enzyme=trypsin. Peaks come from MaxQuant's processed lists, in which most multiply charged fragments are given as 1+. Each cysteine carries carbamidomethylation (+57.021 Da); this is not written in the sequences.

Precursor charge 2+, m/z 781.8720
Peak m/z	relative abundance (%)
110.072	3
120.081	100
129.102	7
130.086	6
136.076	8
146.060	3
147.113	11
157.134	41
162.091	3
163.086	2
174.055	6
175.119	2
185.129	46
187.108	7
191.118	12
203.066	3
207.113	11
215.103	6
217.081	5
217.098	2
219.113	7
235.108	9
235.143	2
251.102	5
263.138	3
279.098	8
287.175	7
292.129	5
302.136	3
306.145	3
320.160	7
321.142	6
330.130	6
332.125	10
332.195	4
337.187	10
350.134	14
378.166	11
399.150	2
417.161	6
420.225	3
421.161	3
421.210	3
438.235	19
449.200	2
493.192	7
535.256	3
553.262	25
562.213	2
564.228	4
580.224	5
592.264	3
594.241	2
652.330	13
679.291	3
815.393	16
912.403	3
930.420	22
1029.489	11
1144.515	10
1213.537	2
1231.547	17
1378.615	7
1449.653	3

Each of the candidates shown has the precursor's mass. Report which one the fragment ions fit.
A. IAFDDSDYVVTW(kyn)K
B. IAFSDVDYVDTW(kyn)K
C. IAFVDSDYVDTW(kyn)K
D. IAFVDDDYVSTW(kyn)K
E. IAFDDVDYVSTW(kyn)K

Answer: B, IAFSDVDYVDTW(kyn)K.

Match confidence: 0.90
Marked peaks:
| m/z | ion |
|---|---|
| 147.113 | y1 |
| 337.187 | y2 |
| 438.235 | y3 |
| 553.262 | y4 |
| 652.330 | y5 |
| 815.393 | y6 |
| 930.420 | y7 |
| 1029.489 | y8 |
| 1144.515 | y9 |
| 1231.547 | y10 |
| 1378.615 | y11 |
| 1449.653 | y12 |
| 185.129 | b2 |
| 332.195 | b3 |
| 129.102 | y1-H2O |
| 130.086 | y1-NH3 |
| 320.160 | y2-NH3 |
| 420.225 | y3-H2O |
| 421.210 | y3-NH3 |
| 535.256 | y4-H2O |
| 912.403 | y7-H2O |
| 1213.537 | y10-H2O |
| 157.134 | a2 |
| 187.108 | int DV-CO |
| 191.118 | int AF-CO |
| 203.066 | int SD |
| 207.113 | int FS-CO |
| 215.103 | int DV |
| 217.081 | int DT |
| 217.098 | int FS-H2O |
| 219.113 | int AF |
| 235.108 | int FS |
| 235.143 | int YV-CO |
| 251.102 | int DY-CO |
| 263.138 | int YV |
| 279.098 | int DY |
| 292.129 | int TW(kyn) |
| 302.136 | int SDV |
| 306.145 | int AFS |
| 330.130 | int DVD |
| 332.125 | int FSD-H2O |
| 350.134 | int FSD |
| 378.166 | int VDY |
| 417.161 | int SDVD |
| 449.200 | int FSDV |
| 493.192 | int DVDY |
| 120.081 | immonium F |
| 136.076 | immonium Y |